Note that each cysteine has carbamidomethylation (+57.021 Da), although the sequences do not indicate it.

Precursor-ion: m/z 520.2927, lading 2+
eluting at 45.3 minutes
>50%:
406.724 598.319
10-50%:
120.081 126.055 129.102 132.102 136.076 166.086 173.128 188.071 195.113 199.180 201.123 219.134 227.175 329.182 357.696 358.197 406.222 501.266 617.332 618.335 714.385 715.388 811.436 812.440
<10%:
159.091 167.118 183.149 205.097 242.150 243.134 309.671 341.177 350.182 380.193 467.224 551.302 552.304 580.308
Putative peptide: SIQLPPGQSL
P(correct): 90%
Modifications: none; Chemical formula: C46H78N12O15; Monoisotopic mass: 1038.5710 Da; Mass error: -0.1 ppm; Neutral mass: 1038.571 Da; Order not shown by the fragments: S1-I2, P6-Q8
Assigned peaks:
- 132.102: y1 +L
- 219.134: y2 +S
- 501.266: y5 +PGQ
- 598.319: y6 +P
- 201.123: b2 +SI
- 329.182: b3 +Q
- 580.308: y6-18
- 173.128: a2
- 380.193: PPGQ internal
- 467.224: PPGQS internal

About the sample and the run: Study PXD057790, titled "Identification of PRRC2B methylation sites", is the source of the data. Species: Homo sapiens. Recorded for this sample: strain: HEK 293T; extract: chymotrypsin digest. The proteins underwent chymotrypsin digestion. How were the spectra acquired? On Q Exactive, using HCD.